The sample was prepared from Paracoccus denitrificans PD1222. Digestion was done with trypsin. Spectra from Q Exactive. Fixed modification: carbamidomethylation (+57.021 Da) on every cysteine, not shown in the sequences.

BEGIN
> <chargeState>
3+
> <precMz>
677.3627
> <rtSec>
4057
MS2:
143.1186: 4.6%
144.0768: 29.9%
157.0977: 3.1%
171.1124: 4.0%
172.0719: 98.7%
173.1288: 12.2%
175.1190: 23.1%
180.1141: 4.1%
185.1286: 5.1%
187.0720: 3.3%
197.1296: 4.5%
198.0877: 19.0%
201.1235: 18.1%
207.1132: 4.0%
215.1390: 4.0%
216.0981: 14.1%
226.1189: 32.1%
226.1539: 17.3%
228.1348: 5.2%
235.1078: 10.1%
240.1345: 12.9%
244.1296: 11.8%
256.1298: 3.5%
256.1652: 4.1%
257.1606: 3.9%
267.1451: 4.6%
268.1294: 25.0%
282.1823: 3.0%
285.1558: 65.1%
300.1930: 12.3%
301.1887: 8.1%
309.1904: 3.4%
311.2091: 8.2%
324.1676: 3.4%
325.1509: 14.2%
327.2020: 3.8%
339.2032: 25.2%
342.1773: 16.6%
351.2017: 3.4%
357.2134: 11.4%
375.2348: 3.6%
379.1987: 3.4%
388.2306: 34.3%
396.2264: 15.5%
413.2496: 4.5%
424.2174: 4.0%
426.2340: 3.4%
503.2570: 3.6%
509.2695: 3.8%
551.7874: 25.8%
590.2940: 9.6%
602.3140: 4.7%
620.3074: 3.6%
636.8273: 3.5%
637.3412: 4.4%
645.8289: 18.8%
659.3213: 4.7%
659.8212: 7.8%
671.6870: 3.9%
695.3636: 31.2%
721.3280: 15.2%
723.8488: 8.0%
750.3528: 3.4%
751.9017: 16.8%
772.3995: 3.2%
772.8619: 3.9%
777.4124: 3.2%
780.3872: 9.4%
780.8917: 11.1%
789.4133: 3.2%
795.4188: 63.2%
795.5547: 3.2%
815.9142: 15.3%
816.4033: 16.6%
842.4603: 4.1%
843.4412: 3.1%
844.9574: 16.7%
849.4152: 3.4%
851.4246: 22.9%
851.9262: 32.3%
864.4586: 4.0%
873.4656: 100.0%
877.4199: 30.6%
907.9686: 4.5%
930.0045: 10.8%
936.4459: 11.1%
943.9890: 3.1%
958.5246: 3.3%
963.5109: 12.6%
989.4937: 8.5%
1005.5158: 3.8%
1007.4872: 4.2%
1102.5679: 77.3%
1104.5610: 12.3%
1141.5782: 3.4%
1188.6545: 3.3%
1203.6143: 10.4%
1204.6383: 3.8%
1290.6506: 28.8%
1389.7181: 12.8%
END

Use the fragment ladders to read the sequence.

The neutral mass of the precursor (m/z 677.3627, 3+) is 2029.066 Da.

For the y series, read from the C-terminus and start from water plus a proton (19.018):
y1 175.1190: +156.1012 = R
y? 388.2306: +213.1116 = tentatively G + R, or N + V, order unknown
y? 503.2570: +115.0264 = D
y? 590.2940: +87.0370 = S
y? 721.3280: +131.0340 = M
y? 877.4199: +156.0919 = tentatively R, or G + V, order unknown
y? 1005.5158: +128.0959 = K
y? 1102.5679: +97.0521 = P
y? 1203.6143: +101.0464 = T
y? 1290.6506: +87.0363 = S
y? 1389.7181: +99.0675 = V
From the final y ion to the full peptide (MH+): 640.36 = a gap, left open

b ladder, starting at 1.007 for a proton, read from the N-terminus:
b2 172.0719: +171.0646 = tentatively G + N, order unknown
b3 285.1558: +113.0839 = L/I
b4 342.1773: +57.0215 = G

Given the precursor mass, the b ion at 342.1773 and the y ion at 1389.7181 break bonds that are 299.19 apart: a gap, left open

These steps get as far as [171.0646 Da]LG[299.19 Da]VSTPK[156.0919 Da]MSD[213.1116 Da]R, leaving the gaps open. L is written for L/I.

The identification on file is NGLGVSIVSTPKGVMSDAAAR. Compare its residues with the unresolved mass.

- NG: calculated 171.064, observed 171.0646
- VSI: calculated 299.185, observed 299.19
- GV: calculated 156.090, observed 156.0919
- AAA: calculated 213.111, observed 213.1116
Peptide mass: 2029.063 Da (calculated).

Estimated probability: 99%
Ions assigned: 143.1186 internal GL-CO, 144.0768 a2, 157.0977 internal GV, 171.1124 internal GL, 172.0719 b2, 173.1288 internal SI-CO, 175.1190 y1, 187.0720 internal DA, 201.1235 internal SI, 226.1189 internal GVS-H2O, 226.1539 internal PK, 228.1348 internal GLG, 244.1296 internal GVS, 257.1606 a3, 267.1451 b3-H2O, 268.1294 b3-NH3, 282.1823 internal VSI-H2O, 285.1558 b3, 300.1930 internal VSI, 309.1904 internal TPK-H2O, 324.1676 b4-H2O, 325.1509 b4-NH3, 327.2020 internal TPK, 342.1773 b4, 357.2134 internal LGVS, 388.2306 y4, 424.2174 b5-NH3, 503.2570 y5, 551.7874 y11++, 590.2940 y6, 602.3140 y12++, 636.8273 y13-H2O++, 645.8289 y13++, 671.6870 p-NH3+++, 695.3636 y14++, 721.3280 y7, 751.9017 y15++, 795.4188 y16++, 844.9574 y17++, 864.4586 y18-H2O++, 873.4656 y18++, 877.4199 y9, 930.0045 y19++, 958.5246 y20++, 1005.5158 y10, 1102.5679 y11, 1203.6143 y12, 1290.6506 y13, 1389.7181 y14